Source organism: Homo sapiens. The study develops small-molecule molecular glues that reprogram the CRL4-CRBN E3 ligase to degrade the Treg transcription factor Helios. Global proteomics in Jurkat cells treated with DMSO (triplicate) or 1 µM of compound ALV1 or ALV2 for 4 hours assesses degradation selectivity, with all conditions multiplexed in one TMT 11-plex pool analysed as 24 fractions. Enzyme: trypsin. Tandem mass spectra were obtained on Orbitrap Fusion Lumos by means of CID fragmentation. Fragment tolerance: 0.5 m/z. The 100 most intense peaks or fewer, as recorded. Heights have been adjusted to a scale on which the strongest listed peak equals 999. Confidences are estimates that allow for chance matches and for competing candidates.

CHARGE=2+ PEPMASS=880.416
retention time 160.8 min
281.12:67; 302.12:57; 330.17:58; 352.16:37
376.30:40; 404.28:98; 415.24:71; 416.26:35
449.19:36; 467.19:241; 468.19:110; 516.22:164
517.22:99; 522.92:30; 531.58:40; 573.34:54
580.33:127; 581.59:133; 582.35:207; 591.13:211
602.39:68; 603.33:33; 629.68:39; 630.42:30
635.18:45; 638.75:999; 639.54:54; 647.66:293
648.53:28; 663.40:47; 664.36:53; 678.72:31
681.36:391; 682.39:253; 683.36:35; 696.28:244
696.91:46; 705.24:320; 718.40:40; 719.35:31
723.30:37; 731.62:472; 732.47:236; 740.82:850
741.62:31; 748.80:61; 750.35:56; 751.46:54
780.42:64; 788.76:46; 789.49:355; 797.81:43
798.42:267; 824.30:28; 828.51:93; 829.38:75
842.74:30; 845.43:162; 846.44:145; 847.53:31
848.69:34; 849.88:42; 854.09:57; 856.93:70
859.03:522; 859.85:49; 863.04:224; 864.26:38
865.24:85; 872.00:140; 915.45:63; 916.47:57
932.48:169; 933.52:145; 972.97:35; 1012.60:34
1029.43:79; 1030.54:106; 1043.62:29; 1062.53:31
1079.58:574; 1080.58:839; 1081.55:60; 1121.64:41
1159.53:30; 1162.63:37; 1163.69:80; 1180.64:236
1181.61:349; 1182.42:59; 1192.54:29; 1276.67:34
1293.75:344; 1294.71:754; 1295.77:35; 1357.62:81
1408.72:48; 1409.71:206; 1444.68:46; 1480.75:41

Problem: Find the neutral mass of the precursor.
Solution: First m/z − 1.00728, then × 2: 1758.817 Da.

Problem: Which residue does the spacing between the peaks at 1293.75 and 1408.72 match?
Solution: Observed difference: 114.97. Matching residue: aspartate (D). Residue mass: 115.03.

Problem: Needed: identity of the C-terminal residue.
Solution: Phenylalanine, F.

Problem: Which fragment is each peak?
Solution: y2 (281.12) | y3 (352.16) | y4 (467.19) | y5 (580.33) | y6 (681.36) | y9 (1029.43) | b2 (404.28) | b4 (602.39) | b5 (731.62) | b6 (845.43) | b7 (932.48) | b8 (1079.58) | b9 (1180.64) | b10 (1293.75) | b11 (1408.72) | y4-18 (449.19) | y6-18 (663.40) | b8-17 (1062.53) | b9-18 (1162.63) | b10-17 (1276.67) | a2 (376.30) | y7 or b6-17 (828.51) | b4+i (603.33) | b5+i (732.47)

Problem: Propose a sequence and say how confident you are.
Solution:
  [+229.1629]-SSPTENSFTLDADF (99%)

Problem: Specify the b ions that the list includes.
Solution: b2, b4, b5, b6, b7, b8, b9, b10 and b11.

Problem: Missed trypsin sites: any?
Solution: Missed sites: 0.